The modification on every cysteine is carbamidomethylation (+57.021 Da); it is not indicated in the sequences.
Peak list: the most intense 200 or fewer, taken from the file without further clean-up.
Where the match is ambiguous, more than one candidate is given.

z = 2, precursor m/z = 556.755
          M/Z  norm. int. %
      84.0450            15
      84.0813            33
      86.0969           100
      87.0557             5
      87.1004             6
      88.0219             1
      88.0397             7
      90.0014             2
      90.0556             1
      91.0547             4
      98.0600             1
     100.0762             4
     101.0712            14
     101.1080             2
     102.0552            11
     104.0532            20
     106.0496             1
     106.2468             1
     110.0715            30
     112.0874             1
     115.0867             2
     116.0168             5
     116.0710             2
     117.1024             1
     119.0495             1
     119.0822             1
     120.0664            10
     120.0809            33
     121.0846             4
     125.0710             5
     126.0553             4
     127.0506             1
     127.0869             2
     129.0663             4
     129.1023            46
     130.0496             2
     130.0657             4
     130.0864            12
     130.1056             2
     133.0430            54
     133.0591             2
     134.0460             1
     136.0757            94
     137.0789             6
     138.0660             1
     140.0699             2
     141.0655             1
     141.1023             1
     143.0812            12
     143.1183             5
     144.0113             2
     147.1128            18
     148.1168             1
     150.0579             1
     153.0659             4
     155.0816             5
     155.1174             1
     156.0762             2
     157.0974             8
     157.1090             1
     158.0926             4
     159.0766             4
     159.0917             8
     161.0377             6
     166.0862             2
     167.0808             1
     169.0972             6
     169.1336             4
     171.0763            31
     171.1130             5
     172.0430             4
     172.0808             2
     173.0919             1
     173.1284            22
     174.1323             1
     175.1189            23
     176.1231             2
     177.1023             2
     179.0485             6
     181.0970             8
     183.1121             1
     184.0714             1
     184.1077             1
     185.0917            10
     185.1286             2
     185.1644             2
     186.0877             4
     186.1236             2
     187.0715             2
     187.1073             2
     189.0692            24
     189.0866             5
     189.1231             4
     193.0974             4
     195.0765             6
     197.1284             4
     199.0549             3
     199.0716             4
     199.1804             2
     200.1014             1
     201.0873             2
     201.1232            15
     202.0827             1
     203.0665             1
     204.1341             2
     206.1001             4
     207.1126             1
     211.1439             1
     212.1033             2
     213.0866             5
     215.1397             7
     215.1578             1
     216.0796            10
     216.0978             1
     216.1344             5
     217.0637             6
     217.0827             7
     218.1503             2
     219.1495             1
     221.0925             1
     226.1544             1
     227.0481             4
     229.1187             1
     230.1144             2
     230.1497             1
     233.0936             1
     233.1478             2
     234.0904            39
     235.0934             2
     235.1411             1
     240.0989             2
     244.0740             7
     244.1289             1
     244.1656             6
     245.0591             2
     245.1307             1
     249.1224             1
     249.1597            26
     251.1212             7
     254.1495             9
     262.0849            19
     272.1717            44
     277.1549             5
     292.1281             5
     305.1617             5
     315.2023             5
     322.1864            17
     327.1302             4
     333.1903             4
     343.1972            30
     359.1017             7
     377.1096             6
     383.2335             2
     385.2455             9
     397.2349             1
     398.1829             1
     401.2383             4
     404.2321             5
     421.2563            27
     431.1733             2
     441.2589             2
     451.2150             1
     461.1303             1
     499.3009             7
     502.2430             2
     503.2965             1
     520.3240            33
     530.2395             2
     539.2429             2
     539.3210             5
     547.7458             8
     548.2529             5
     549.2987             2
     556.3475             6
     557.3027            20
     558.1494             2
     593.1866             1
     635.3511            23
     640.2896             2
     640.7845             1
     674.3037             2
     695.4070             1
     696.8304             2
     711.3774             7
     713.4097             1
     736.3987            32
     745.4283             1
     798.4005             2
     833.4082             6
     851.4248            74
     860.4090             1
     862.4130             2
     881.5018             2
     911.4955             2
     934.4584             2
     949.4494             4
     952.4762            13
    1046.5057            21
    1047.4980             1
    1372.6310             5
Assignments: 851.42 y7 | 133.04 a1 | 234.09 a2 | 120.08 imm F | 520.32 y4 | 736.40 y6 | 421.26 y3 | 175.12 y1 | 635.35 y5 | 262.08 b2 | 322.19 y2 | 952.48 y8 | 547.75 precursor-H2O++ | 88.04 imm D | 359.10 b3-H2O | 244.07 b2-H2O | 377.11 b3 | 833.41 y7-H2O | 404.23 y3-NH3 | 305.16 y2-NH3 | 158.09 y1-NH3 | 121.08 imm F 13C | 934.46 y8-H2O | 235.09 a2 13C | 176.12 y1 13C | 593.19 b5 | 157.11 y1-H2O | 503.30 y4-NH3 | 112.09 imm R-NH3 | 134.05 a1 13C
Candidates:
- CTDTDVVFR (secure)
Backbone bonds with an ion: 8 of 8; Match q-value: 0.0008; Protein match: Xaa-Pro dipeptidase (NEMVEDRAFT_v1g236342, A7RHF5); Location: 58-66; Observed mass: 1111.495 Da; Cleavage: one end was not made by the enzyme; Residues whose order the peaks leave open: none

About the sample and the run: The sample material stems from Nematostella vectensis. Cleavage enzyme: trypsin. The mass spectrometer used for acquisition was Q Exactive. The peak lists were processed by MaxQuant, which moves fragments of known charge to their 1+ m/z.